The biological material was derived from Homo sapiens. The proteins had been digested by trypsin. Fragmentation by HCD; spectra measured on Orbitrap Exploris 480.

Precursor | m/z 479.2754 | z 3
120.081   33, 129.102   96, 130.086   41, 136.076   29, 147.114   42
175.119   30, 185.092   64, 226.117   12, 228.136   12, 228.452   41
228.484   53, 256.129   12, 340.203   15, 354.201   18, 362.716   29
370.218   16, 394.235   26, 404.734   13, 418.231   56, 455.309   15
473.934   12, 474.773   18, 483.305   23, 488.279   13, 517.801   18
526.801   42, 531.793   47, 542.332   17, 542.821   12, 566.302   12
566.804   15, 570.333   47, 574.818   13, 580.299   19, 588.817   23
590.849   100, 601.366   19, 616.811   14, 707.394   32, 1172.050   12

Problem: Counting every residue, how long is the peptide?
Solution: Residue count: 12.

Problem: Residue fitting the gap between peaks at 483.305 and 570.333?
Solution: Here the gap is 87.028, a match for serine (S) with its residue mass of 87.032.

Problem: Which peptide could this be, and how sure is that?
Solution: {"RVNLSHQLNNIK": 0.99}

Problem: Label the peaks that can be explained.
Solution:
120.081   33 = b(2)-NH3++, 129.102   96 = y(1)-H2O, 130.086   41 = y(1)-NH3, 136.076   29 = ?, 147.114   42 = y(1)
175.119   30 = ?, 185.092   64 = ?, 226.117   12 = ?, 228.136   12 = ?, 228.452   41 = ?
228.484   53 = ?, 256.129   12 = ?, 340.203   15 = ?, 354.201   18 = b(6)++, 362.716   29 = ?
370.218   16 = b(3), 394.235   26 = ?, 404.734   13 = ?, 418.231   56 = b(7)++, 455.309   15 = a(4)
473.934   12 = ?, 474.773   18 = b(8)++, 483.305   23 = b(4), 488.279   13 = y(4), 517.801   18 = ?
526.801   42 = ?, 531.793   47 = b(9)++, 542.332   17 = ?, 542.821   12 = ?, 566.302   12 = ?
566.804   15 = ?, 570.333   47 = b(5), 574.818   13 = ?, 580.299   19 = b(10)-NH3++, 588.817   23 = b(10)++
590.849   100 = ?, 601.366   19 = y(5), 616.811   14 = ?, 707.394   32 = b(6), 1172.050   12 = ?

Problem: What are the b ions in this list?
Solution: b3, b4, b5, b6, b7, b8, b9 and b10.

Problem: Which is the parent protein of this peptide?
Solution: ATPase family AAA domain-containing protein 5 (ATAD5, Q96QE3), residues 116 to 127.

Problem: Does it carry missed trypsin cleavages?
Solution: Cleavage did not occur after R1; the total is 1.

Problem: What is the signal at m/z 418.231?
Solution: That peak, m/z 418.231, is b(7)++: the first 7 residues (RVNLSHQ), charge 2+.